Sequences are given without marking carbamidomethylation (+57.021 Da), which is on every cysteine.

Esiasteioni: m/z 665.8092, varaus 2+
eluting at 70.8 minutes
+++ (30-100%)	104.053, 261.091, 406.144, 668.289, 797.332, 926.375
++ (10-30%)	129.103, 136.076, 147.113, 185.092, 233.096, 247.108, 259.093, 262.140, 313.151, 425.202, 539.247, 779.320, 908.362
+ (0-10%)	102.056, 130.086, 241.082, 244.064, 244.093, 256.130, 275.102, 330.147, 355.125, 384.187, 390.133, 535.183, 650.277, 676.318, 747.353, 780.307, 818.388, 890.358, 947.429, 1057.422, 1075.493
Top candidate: (ac)-AAAGAEAAAAEEEK
Confidence in the match: 0.90
Also possible: none
Mods: acetylation on the N-terminus
Formula: C54H87N15O24
Error: -0.7 ppm
Intensity explained: 17%
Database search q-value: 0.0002
Protein's organism: Gallus gallus
Order not shown by the fragments: A1-A2, A9-E13
Identified fragments: 102.056 (imm. E), 129.103 (y1-H2O), 130.086 (y1-NH3), 147.113 (y1), 185.092 (b2), 256.130 (b3), 313.151 (b4), 384.187 (b5), 676.318 (y6), 747.353 (y7), 818.388 (y8), 947.429 (y9), 1075.493 (y11)

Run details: Sample details: organism: Gallus gallus; fraction: high-pH fraction 7. Digested with trypsin. MS/MS on Q Exactive, fragmentation by HCD.